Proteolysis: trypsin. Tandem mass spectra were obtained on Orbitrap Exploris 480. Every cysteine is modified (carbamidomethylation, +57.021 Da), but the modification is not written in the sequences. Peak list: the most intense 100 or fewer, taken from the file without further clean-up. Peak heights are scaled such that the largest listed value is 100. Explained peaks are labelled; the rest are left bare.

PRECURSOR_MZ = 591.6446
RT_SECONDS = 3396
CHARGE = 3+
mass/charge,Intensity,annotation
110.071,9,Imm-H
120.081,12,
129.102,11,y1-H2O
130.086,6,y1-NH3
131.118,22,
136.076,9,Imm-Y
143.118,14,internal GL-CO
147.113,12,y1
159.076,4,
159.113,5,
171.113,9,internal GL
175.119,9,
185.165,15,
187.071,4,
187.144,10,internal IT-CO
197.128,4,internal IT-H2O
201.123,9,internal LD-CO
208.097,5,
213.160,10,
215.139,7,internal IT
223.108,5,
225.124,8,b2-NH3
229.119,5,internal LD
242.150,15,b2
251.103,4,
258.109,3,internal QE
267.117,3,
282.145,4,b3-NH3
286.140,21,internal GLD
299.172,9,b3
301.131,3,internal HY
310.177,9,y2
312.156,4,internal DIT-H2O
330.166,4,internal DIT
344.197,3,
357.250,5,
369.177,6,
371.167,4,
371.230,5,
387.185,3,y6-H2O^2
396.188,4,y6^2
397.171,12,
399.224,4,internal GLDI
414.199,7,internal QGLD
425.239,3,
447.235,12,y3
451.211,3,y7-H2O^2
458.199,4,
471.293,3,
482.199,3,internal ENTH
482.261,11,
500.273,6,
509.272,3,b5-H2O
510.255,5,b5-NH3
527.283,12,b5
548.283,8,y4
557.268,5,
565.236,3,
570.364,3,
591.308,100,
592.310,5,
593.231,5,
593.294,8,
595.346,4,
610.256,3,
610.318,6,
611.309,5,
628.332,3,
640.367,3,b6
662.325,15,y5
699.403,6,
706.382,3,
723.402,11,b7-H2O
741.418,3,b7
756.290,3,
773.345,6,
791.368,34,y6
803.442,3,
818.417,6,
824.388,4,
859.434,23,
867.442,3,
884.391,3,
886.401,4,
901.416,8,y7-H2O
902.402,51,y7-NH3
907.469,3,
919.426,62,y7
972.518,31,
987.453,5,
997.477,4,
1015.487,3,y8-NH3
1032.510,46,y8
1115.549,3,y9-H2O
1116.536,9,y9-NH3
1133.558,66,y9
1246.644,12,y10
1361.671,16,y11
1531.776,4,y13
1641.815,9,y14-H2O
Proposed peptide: IQGLDITIQENTHYK
ID confidence: 0.99
Modified residues: none | Formula: C78H125N21O26 | Calculated monoisotopic mass: 1771.9105 Da | Precursor error: +0.8 ppm | Matched intensity: 59% | Bonds covered: 13 of 14 | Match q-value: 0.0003 | Precursor neutral mass: 1771.912 Da